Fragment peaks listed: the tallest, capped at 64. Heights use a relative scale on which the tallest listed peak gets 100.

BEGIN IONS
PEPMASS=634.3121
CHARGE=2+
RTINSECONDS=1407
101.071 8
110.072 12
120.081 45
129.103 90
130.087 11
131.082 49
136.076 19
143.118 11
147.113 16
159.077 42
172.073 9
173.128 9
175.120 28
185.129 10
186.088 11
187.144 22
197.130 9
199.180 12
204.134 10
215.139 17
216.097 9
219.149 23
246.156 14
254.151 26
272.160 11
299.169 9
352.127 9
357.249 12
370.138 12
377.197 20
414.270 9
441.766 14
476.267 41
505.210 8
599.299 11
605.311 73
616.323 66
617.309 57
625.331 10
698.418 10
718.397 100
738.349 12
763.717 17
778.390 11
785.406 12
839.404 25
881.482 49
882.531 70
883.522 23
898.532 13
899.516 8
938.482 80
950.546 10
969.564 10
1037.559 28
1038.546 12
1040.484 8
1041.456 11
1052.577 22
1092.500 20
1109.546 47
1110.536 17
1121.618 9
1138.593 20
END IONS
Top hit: SAGNGYLEVMAR 99%
PTMs: none | Calculated monoisotopic mass: 1266.6027 Da | Precursor error: +5.5 ppm | Share of listed intensity explained: 35% | Cleavages seen: 9 of 11 | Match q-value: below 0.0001 | Protein match: Threonine synthase (DEACI_0848, A0A8S0XAP4)
Labelled peaks:
- a2, 131.082
- imm Y, 136.076
- b2, 159.077
- y1, 175.120
- b3, 216.097
- y2, 246.156
- b5-NH3, 370.138
- y3, 377.197
- y4, 476.267
- y5, 605.311
- y6, 718.397
- y8, 938.482
- y10, 1109.546

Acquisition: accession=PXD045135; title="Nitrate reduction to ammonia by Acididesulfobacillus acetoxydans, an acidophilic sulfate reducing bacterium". In terms of species, the sample is from Acididesulfobacillus acetoxydans. Cells sonicated, proteins reduced, alkylated, captured by protein aggregation capture, trypsin digested, C8 cleanup; nanoLC EASY-nLC1000 C18 50 min gradient, Orbitrap Exploris 480 DDA, MaxQuant LFQ. Sample details: strain: DSM 29876; material: cells; medium: anoxic basal medium with glycerol and yeast extract; time: mid-exponential phase; treatment: nitrate as electron acceptor (20 mM nitrate). The protease here was trypsin. Mass spectrometer: Orbitrap Exploris 480. Fragmentation method: HCD.